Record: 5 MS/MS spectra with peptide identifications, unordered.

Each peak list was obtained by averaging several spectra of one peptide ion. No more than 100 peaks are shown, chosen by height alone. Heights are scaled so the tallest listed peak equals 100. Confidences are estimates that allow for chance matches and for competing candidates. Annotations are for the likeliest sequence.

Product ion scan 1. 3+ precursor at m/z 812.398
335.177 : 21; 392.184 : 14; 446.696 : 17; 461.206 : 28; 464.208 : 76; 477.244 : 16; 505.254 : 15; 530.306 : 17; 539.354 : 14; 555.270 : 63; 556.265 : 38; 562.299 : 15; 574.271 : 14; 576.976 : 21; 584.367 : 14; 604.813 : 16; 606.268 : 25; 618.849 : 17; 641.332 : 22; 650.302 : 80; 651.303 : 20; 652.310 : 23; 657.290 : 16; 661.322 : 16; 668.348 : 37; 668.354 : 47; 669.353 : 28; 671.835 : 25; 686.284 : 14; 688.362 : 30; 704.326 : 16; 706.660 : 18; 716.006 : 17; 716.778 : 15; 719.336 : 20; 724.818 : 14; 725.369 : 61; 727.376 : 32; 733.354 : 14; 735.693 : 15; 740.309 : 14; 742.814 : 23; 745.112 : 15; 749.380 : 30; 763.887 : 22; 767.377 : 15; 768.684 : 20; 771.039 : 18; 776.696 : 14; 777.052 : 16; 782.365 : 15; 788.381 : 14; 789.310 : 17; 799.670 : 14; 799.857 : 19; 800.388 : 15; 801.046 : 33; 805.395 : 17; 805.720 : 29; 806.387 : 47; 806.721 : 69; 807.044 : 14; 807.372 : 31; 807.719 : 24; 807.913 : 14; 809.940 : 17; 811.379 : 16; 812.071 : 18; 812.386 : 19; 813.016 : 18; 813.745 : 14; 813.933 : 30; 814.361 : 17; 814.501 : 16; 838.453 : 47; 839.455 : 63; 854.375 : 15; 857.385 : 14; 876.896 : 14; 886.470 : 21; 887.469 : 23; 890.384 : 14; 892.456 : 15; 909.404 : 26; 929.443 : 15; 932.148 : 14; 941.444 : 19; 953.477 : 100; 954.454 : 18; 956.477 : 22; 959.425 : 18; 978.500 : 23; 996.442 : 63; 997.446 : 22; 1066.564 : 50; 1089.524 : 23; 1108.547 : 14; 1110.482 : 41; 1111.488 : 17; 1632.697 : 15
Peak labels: y4 = 464.208; y6 = 650.302; y7 = 749.380; y8 = 909.404; y9 = 996.442; y10 = 1110.482; y11++ = 606.268; b6 = 555.270; b7 = 668.354; b8 = 725.369; b9 = 838.453; b10 = 953.477; b11 = 1066.564; y8-NH3++ = 446.696; y21-H2O++ = 1089.524; precursor-H2O+++ = 806.387; precursor+++ = 812.386; b6 isotope = 556.265; y6 isotope = 651.303; b7 isotope = 669.353; precursor-H2O+++ isotope = 806.721; precursor-H2O+++ 2nd isotope = 807.044; precursor-H2O+++ 3rd isotope = 807.372; y9 isotope = 997.446; y10 isotope = 1111.488
Plausible peptides: {"PAATDVIGIDLGTTNSC[+57.0215]VSVMEGK": "99%"}

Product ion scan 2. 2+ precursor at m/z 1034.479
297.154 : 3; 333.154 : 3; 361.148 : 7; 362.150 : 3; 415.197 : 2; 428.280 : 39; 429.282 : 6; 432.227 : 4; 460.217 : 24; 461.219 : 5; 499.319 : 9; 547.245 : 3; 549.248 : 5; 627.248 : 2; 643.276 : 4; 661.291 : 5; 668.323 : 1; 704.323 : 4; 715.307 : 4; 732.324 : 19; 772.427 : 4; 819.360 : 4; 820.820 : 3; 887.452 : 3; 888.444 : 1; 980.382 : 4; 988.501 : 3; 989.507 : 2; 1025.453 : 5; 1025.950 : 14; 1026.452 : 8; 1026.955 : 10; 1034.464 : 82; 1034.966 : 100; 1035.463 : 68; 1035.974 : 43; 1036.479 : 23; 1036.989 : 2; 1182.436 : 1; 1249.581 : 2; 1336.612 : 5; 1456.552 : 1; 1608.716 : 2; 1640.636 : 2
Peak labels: y4 = 428.280; y5 = 499.319; y7 = 772.427; y8 = 887.452; y9 = 988.501; y11 = 1249.581; y12 = 1336.612; y13++ = 704.323; y15 = 1608.716; b3 = 361.148; b4 = 460.217; b5 = 547.245; b6 = 661.291; b7 = 732.324; b8 = 819.360; b13 = 1456.552; b15 = 1640.636; b3-CH4SO = 297.154; b6-H2O = 643.276; b7-CH4SO = 668.323; b7-NH3 = 715.307; a3 = 333.154; a4 = 432.227; precursor-H2O++ = 1025.453; precursor-NH3++ = 1025.950; precursor++ = 1034.464; b3 isotope = 362.150; y4 isotope = 429.282; b4 isotope = 461.219; y8 isotope = 888.444; y9 isotope = 989.507; precursor-NH3++ isotope = 1026.452; precursor-NH3++ 2nd isotope = 1026.955; precursor++ isotope = 1034.966; precursor++ 2nd isotope = 1035.463; precursor++ 3rd isotope = 1035.974
Plausible peptides: {"M[+15.9949]NVVSNASC[+57.0215]TTN[+0.9840]C[+57.0215]LAPLAK": "99%"}

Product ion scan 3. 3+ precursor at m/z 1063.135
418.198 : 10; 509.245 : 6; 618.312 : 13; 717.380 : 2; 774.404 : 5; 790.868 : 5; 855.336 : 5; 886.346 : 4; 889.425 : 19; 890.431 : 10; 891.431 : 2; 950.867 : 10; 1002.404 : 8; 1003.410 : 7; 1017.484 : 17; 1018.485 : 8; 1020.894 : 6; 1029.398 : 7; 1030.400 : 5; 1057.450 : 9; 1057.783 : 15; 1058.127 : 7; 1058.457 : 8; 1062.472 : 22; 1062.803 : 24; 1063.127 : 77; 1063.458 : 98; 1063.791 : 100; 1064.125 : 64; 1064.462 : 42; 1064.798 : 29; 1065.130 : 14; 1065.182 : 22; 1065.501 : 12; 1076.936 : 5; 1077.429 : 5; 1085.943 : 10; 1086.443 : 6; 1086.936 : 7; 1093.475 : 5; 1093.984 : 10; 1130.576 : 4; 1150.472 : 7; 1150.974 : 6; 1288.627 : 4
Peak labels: y3 = 418.198; y5 = 618.312; y6 = 717.380; y7 = 774.404; y8 = 889.425; y9 = 1017.484; y9++ = 509.245; y10 = 1130.576; y12 = 1288.627; y14++ = 790.868; y19++ = 1093.475; b7 = 855.336; b8 = 1002.404; b17++ = 1029.398; b18++ = 1085.943; b17-NH3++ = 1020.894; b18-H2O++ = 1076.936; precursor-NH3+++ = 1057.450; precursor+++ = 1063.127; y8 isotope = 890.431; y8 2nd isotope = 891.431; b8 isotope = 1003.410; y9 isotope = 1018.485; precursor-NH3+++ isotope = 1057.783; precursor-NH3+++ 2nd isotope = 1058.127; precursor-NH3+++ 3rd isotope = 1058.457; precursor+++ isotope = 1063.458; precursor+++ 2nd isotope = 1063.791; precursor+++ 3rd isotope = 1064.125; b18-H2O++ isotope = 1077.429; b18++ isotope = 1086.443; b18++ 2nd isotope = 1086.936; y19++ isotope = 1093.984
Plausible peptides: {"MHPC[+57.0215]LSEFPSNC[+57.0215]FYEGTLQN[+0.9840]GVTVNER": "90%"}

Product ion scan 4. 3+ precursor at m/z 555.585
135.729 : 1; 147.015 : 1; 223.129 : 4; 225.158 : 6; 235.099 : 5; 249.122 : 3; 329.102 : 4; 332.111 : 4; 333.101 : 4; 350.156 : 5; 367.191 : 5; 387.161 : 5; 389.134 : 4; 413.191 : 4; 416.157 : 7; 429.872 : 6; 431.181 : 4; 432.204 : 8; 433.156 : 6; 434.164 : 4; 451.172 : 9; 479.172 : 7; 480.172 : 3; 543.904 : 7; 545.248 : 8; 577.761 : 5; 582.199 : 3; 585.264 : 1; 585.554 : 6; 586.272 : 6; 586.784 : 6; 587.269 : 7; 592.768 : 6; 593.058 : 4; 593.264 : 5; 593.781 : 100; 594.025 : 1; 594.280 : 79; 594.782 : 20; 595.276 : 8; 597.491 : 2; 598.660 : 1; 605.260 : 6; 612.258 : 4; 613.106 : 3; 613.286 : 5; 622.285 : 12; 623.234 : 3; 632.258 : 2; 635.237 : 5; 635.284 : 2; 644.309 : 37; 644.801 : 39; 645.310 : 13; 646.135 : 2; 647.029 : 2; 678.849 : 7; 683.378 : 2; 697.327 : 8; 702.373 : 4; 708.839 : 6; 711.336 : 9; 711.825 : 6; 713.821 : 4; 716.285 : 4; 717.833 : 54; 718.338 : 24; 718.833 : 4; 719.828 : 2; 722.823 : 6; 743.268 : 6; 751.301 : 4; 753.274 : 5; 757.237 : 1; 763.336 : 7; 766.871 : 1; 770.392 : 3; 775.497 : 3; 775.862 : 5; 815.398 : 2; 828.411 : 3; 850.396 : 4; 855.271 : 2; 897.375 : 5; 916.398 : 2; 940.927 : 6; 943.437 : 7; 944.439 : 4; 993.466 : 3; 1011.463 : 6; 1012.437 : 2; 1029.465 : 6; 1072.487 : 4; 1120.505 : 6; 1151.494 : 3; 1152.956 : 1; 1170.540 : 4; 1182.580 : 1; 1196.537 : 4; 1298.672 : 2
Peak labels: y5 = 702.373; y8++ = 545.248; y9++ = 593.781; y10++ = 644.309; y10+++ = 429.872; y11++ = 717.833; b4 = 479.172; y7-NH3 = 943.437; y8-NH3 = 1072.487; y9-NH3++ = 585.264; y10-H2O++ = 635.284; y11-H2O++ = 708.839; a4 = 451.172; internal PEEEEE = 743.268; b4 isotope = 480.172; y9++ isotope = 594.280; y9++ 2nd isotope = 594.782; y9++ 3rd isotope = 595.276; y10++ isotope = 644.801; y10++ 2nd isotope = 645.310; y11++ isotope = 718.338; y11++ 2nd isotope = 718.833; y7-NH3 isotope = 944.439
Plausible peptides: {"N[+0.9840]DFTPEEEEEIRR": "90%"}

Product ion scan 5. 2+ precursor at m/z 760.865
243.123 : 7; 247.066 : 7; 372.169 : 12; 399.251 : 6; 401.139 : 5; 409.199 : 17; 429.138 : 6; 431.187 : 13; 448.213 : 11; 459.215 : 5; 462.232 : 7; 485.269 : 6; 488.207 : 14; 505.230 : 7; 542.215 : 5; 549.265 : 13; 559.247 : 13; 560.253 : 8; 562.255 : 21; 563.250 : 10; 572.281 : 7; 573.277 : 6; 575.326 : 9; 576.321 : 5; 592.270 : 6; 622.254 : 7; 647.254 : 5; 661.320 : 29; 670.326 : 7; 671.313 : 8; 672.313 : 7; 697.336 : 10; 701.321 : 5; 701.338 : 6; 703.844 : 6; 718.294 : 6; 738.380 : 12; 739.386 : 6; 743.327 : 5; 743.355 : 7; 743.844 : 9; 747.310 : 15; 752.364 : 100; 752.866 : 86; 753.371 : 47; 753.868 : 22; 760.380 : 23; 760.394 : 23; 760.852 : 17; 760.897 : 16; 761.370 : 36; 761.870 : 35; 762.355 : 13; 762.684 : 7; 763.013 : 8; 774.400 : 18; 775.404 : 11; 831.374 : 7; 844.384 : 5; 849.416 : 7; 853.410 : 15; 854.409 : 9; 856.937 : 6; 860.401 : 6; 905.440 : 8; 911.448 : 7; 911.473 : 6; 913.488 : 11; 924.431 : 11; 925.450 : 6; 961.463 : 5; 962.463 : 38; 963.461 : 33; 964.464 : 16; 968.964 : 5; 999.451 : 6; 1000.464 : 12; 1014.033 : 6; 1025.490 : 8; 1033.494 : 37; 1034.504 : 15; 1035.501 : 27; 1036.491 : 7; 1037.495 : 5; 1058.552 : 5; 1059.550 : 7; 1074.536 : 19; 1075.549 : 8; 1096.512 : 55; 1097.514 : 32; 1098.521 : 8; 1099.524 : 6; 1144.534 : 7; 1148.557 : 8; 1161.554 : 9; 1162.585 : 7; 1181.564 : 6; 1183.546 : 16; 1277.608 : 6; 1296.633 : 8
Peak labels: y3 = 448.213; y4 = 505.230; y5 = 562.255; y6 = 661.320; y7 = 774.400; y8 = 905.440; y9 = 962.463; y10 = 1033.494; y11 = 1161.554; b4 = 488.207; b5 = 559.247; b7 = 747.310; y3-NH3 = 431.187; y11-NH3 = 1144.534; y11-H2O++ = 572.281; b5-NH3 = 542.215; b10-NH3 = 999.451; precursor++ = 760.852; b5 isotope = 560.253; y5 isotope = 563.250; y7 isotope = 775.404; y9 isotope = 963.461; y9 2nd isotope = 964.464; y10 isotope = 1034.504
Plausible peptides: {"N[+0.9840]MLQAGMIVGGWDK": "98%"}

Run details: Sample source (organism): Zea mays. Fragmentation method: CID.